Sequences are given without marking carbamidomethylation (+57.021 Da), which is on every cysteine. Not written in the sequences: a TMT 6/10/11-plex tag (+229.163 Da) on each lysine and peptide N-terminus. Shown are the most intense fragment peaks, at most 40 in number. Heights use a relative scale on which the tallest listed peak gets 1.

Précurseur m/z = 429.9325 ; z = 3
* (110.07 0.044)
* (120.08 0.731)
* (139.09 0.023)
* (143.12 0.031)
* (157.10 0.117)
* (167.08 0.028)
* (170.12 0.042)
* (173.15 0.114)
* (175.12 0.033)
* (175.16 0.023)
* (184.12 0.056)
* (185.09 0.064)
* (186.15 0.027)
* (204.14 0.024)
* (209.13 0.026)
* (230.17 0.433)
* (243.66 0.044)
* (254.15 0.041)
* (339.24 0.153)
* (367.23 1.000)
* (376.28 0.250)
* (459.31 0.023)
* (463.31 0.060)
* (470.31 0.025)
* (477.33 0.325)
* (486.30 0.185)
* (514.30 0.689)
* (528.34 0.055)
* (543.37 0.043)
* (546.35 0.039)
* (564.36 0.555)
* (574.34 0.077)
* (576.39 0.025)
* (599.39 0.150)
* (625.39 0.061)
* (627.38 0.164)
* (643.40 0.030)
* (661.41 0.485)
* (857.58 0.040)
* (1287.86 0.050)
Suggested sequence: HFLPSTK
Posterior probability: 99%
Not ruled out: none in contention
Mods: only the fixed ones; Formula: C55[13C]8H100N12[15N]2O14; Error: +0.3 ppm; Bonds covered: 6 of 6; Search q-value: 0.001; Protein: Malic enzyme (NADP) (maeB, Q0KCX7); Position in protein: 696-702; Protein's organism: Cupriavidus necator; Precursor neutral mass: 1286.776 Da; Order not shown by the fragments: none
Peak assignments: Imm-H 110.07, Imm-F 120.08, PS-CO internal 157.10, PS-H2O internal 167.08, b1^2 184.12, PS internal 185.09, tag ion 230.17, a1 339.24, b1 367.23, y1 376.28, y2-H2O 459.31, y2 477.33, a2 486.30, b2 514.30, y3-H2O 546.35, y3 564.36, a3 599.39, b3 627.38, y4-H2O 643.40, y4 661.41

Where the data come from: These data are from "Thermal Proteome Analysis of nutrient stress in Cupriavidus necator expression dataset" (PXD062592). Sample: Cupriavidus necator H16. Conditions of this sample: strain: H16; material: cells. Digestion of the proteins employed trypsin. Spectra from Q Exactive. Fragment m/z values are singly charged equivalents where a charge could be assigned, and as recorded otherwise.